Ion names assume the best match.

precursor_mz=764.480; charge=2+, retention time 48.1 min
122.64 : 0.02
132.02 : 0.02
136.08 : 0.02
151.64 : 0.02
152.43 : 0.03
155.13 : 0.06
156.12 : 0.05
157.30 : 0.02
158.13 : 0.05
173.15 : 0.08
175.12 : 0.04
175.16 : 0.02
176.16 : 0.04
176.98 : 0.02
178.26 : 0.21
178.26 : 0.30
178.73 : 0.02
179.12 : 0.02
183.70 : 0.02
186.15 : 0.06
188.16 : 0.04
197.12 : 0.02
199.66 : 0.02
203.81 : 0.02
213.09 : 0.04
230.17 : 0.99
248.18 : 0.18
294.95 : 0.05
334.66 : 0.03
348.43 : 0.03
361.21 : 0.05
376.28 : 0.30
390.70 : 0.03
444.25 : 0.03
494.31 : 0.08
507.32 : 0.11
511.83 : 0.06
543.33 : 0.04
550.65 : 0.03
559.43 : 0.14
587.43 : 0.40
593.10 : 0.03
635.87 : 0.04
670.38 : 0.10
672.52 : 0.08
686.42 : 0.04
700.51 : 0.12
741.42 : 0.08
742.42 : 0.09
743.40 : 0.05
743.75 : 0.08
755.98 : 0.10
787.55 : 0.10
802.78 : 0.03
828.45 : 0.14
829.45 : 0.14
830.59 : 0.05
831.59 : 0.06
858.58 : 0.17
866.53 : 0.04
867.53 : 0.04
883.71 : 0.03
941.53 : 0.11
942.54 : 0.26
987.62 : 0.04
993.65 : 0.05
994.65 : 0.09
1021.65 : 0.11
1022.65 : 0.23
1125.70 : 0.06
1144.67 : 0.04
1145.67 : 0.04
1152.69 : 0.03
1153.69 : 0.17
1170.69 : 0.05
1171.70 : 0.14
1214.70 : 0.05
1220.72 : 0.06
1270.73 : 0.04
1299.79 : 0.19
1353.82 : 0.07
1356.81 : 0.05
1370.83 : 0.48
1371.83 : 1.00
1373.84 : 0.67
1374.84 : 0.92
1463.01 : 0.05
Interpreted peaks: {"cleaved tag": 230.17, "b1": 587.43, "y1": 376.28, "b4": 858.58, "a1": 559.43, "y5 iso1": 829.45, "y5": 828.45, "b2": 700.51, "y6": 941.53, "b5": 1021.65, "y2": 507.32, "b3": 787.55, "y3": 670.38, "a2": 672.52, "y4": 741.42, "a4": 830.59, "a5": 993.65, "b6": 1152.69, "imm(Y)": 136.08}
Proposed sequence: [TMT6plex]-K[TMT6plex]ISAYMK[TMT6plex] - 99%
Elemental formula: C62[13C]12H125N12[15N]3O16S
Monoisotopic mass: 1526.9463 Da
Intensity explained: 31%
Cleavages seen: 6 of 6
Precursor neutral mass: 1526.945 Da

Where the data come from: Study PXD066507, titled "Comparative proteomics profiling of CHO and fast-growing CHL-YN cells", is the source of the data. Material from Cricetulus griseus was analysed. The sample: tmt channels: CHO-K1-IgG cells, CHL-YN-IgG cells, lung tissue (triplicates); fraction: 23. The sample was digested using trypsin. The fragmentation method was HCD, and the measurements were made on Orbitrap Fusion Lumos.